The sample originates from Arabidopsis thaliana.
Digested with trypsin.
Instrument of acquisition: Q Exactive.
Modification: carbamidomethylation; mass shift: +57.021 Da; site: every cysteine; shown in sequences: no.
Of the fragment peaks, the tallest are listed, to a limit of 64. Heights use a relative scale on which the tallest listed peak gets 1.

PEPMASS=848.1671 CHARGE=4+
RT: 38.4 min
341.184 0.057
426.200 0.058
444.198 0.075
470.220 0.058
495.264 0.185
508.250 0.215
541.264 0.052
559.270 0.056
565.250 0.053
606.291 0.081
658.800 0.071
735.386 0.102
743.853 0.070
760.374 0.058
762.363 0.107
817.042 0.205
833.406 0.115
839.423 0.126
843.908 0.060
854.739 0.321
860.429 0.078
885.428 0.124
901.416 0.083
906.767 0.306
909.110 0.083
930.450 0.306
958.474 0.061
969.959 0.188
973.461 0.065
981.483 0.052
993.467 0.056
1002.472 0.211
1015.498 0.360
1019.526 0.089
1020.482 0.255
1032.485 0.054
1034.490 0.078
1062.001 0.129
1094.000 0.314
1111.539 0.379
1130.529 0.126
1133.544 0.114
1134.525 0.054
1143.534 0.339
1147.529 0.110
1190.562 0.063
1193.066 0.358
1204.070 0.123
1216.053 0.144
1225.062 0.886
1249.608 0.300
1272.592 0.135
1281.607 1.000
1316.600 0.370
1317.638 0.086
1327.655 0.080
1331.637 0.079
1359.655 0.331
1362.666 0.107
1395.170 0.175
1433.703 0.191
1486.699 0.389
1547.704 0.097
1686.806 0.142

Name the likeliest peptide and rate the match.
1) ISALSEAGVIYVM(ox)THDSIGLGEDGPTHQPIEH, 0.99

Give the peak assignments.
495.264 -> y(4), 508.250 -> y(9)++, 606.291 -> y(5)-NH3, 658.800 -> y(12)++, 743.853 -> y(14)++, 760.374 -> y(6), 817.042 -> y(22)+++, 843.908 -> y(16)++, 854.739 -> y(23)+++, 901.416 -> y(17)++, 906.767 -> y(25)+++, 930.450 -> y(26)+++, 958.474 -> y(8), 969.959 -> y(18)++, 973.461 -> y(27)+++, 1002.472 -> y(28)+++, 1015.498 -> y(9), 1020.482 -> y(19)++, 1062.001 -> y(20)-CH4SO++, 1094.000 -> y(20)++, 1111.539 -> y(21)-CH4SO++, 1130.529 -> y(10), 1134.525 -> y(21)-H2O++, 1143.534 -> y(21)++, 1193.066 -> y(22)-CH4SO++, 1216.053 -> y(22)-H2O++, 1225.062 -> y(22)++, 1249.608 -> y(23)-CH4SO++, 1272.592 -> y(23)-H2O++, 1281.607 -> y(23)++, 1316.600 -> y(12), 1327.655 -> y(25)-CH4SO++, 1359.655 -> y(25)++, 1395.170 -> y(26)++, 1486.699 -> y(14), 1686.806 -> y(16)

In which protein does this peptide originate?
Transketolase-1, chloroplastic (TKL-1, Q8RWV0), residues 525 to 556; it is shared, with other genes numbering 5.

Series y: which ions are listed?
y4, y6, y8, y9, y10, y12, y14, y16, y17, y18, y19, y20, y21, y22, y23, y25, y26, y27 and y28.

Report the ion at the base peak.
m/z 1281.607 represents y(23)++, namely the last 23 residues (IYVMTHDSIGLGEDGPTHQPIEH), charge 2+.